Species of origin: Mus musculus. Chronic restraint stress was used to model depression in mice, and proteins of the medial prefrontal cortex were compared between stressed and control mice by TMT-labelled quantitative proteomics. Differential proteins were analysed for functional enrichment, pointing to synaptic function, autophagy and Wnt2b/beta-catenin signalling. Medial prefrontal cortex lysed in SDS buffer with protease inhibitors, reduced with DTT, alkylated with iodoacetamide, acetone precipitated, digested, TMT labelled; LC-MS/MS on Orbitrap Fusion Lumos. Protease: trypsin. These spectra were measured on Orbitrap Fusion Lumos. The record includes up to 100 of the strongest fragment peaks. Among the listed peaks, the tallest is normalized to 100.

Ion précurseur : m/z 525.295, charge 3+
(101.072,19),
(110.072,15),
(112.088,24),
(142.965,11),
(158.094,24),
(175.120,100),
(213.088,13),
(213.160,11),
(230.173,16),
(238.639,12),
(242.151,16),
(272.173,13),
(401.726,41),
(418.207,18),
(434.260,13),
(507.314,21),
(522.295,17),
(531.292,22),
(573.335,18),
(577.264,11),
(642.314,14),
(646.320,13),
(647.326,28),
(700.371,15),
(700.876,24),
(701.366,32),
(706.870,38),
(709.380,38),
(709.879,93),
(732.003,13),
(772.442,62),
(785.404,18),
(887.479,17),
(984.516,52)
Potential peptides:
- (tmtpro)-ERPDLQLQDR 99%
Modified residues: a TMTpro tag on the N-terminus
Formula: C60[13C]7H113N19[15N]2O22
Calculated monoisotopic mass: 1572.8545 Da
Share of listed intensity explained: 49%
Backbone bonds with an ion: 6 of 9
From protein: General transcription factor 3C polypeptide 1 (Gtf3c1, Q8K284)
Species: Mus musculus
Measured neutral mass: 1572.863 Da
Residues whose order the peaks leave open: P3-D4, L5-Q6, Q8-D9
Interpreted peaks: 175.120 (y1) | 418.207 (y3) | 531.292 (y4) | 772.442 (y6) | 984.516 (y8) | 434.260 (b1) | 401.726 (b4(2+)) | 522.295 (b6(2+)) | 158.094 (y1-17) | 573.335 (b2-17) | 213.088 (int(PD)) | 242.151 (int(LQ)) | 101.072 (immonium Q) | 112.088 (immonium R-17)